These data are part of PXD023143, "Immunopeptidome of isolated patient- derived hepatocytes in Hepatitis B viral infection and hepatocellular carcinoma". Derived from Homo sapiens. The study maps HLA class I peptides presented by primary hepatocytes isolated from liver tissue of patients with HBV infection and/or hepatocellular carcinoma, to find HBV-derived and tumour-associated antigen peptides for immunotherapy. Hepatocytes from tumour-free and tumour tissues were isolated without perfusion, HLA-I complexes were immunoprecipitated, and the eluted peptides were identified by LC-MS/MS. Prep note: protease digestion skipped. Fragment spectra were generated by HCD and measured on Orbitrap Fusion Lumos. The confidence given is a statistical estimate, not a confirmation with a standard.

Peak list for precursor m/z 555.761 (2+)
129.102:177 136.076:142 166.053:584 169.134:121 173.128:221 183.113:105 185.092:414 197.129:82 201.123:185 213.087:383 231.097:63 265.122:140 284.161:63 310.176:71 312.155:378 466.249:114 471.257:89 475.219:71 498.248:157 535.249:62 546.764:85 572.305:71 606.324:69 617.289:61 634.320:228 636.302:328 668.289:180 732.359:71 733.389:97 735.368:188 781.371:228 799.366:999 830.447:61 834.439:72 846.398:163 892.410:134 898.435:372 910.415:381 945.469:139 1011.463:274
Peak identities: 799.366 (y6) | 166.053 (y1) | 185.092 (a2) | 213.087 (b2) | 312.155 (b3) | 898.435 (y7) | 636.302 (y5) | 735.368 (y6-CH4SO) | 201.123 (y2-CH4SO) | 846.398 (b7) | 498.248 (y8^2+) | 136.076 (imm(Y)) | 265.122 (y2) | 945.469 (b8) | 169.134 (int. PV-CO) | 466.249 (y8-CH4SO^2+) | 471.257 (int. KENV) | 197.129 (int. PV) | 834.439 (y7-CH4SO) | 475.219 (b4) | 572.305 (y5-CH4SO) | 732.359 (b6) | 284.161 (a3) | 535.249 (int. YKEN)
Leading candidate: DPVYKENVM(ox), 99%
Mods: oxidation on M9 | Species: Homo sapiens | Precursor neutral mass: 1109.507 Da | Residues the ladder does not order: K5-E6